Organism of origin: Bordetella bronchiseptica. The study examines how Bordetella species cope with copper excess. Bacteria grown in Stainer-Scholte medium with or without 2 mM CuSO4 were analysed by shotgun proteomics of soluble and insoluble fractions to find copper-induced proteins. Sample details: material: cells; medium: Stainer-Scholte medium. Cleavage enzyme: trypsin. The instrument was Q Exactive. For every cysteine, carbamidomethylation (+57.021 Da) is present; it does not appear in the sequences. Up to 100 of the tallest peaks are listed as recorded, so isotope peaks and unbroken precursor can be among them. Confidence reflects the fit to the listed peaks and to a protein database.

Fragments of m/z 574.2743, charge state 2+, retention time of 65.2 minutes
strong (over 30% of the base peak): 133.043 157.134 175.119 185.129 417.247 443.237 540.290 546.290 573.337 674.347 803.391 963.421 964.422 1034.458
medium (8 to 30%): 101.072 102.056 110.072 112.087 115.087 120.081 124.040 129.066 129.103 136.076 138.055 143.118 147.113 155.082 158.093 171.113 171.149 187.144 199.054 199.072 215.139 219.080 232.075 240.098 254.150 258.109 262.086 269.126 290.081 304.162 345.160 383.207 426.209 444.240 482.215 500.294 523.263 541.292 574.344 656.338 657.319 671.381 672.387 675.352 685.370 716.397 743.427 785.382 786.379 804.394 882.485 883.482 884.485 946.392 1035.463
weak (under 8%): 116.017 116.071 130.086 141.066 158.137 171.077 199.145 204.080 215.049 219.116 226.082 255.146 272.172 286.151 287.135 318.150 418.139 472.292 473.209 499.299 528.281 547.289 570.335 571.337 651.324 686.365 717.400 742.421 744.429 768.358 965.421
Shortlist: {"LACEQELER": "99%"}
PTMs: only the fixed ones | Chemical formula: C46H78N14O18S | Monoisotopic mass: 1146.5339 Da | Matched intensity: 58% | Backbone bonds with an ion: 8 of 8 | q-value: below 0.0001 | Protein: Class II glutamine amidotransferase (L490_4662, A0ABR4RL81) | Taxon: Bordetella bronchiseptica | Order not fixed by the main ion series: none
Fragment annotation:
immonium Q 101.072
immonium E 102.056
immonium R-NH3 112.087
immonium C(cam) 133.043
a2 157.134
y1-NH3 158.093
a2 13C 158.137
y1 175.119
b2 185.129
internal AC-CO 204.080
internal AC 232.075
internal EQ-H2O 240.098
internal EQ 258.109
internal CE-CO 262.086
y2-H2O 286.151
y2-NH3 287.135
internal CE 290.081
y2 304.162
b3 345.160
y3 417.247
internal CEQ 418.139
y7-H2O^2 473.209
y7^2 482.215
y4-H2O 528.281
y4 546.290
y4 13C 547.289
y5-H2O 656.338
y5-NH3 657.319
y5 674.347
y5 13C 675.352
y6-H2O 785.382
y6-H2O 13C 786.379
y6 803.391
y6 13C 804.394
y7-NH3 946.392
y7 963.421
y7 13C 964.422
y7 13C2 965.421
y8 1034.458
y8 13C 1035.463
Probably mixed in: VVGM(ox)ATAGVAPR/2 at m/z 572.81, with b2 199.145, y2 272.172, y5 499.299, y6 570.335, y7 671.381, y8 742.421